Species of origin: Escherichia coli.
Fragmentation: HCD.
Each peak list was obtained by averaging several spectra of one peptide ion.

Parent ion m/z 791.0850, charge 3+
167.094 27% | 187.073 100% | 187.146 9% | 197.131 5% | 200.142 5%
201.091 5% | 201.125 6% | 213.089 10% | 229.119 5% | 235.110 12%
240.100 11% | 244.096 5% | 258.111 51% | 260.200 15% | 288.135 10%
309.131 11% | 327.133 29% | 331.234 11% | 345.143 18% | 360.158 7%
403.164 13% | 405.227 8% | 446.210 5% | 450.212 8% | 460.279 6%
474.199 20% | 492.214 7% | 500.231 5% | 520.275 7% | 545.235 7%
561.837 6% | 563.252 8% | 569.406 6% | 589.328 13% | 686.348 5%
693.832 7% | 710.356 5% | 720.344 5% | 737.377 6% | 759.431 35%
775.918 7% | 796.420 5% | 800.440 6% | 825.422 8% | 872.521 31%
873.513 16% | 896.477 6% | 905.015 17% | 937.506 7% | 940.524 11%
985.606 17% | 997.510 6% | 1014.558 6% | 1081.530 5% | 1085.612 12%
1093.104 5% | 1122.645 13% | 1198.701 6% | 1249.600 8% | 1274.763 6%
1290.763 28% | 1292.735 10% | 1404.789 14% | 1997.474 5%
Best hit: DAASFAPLH(cam)NPAHLIGIEEALK (secure)
Molecular formula: C107H167N29O32
Theoretical neutral mass: 2370.2332 Da
Intensity explained: 69%
Protein's organism: Escherichia coli
Stretches of unproven order: D1-A2, P7-H9, P11-A12, G16-I17, L21-K22
Fragment annotation: {"b2": 187.073, "int EA": 201.091, "int SF": 235.110, "b3-H2O": 240.100, "b3": 258.111, "y2": 260.200, "int H(cam)N": 309.131, "b4-H2O": 327.133, "y3": 331.234, "b4": 345.143, "int PLH(cam)": 405.227, "y4": 460.279, "b5-H2O": 474.199, "b5": 492.214, "b6-H2O": 545.235, "y10(2+)": 561.837, "b6": 563.252, "y5": 589.328, "b13(2+)": 693.832, "y7": 759.431, "y8": 872.521, "y8 M+1": 873.513, "y16(2+)": 905.015, "y17(2+)": 940.524, "y9": 985.606, "b10": 1081.530, "y20(2+)": 1093.104, "y10": 1122.645, "b12": 1249.600, "y12": 1290.763, "y13": 1404.789}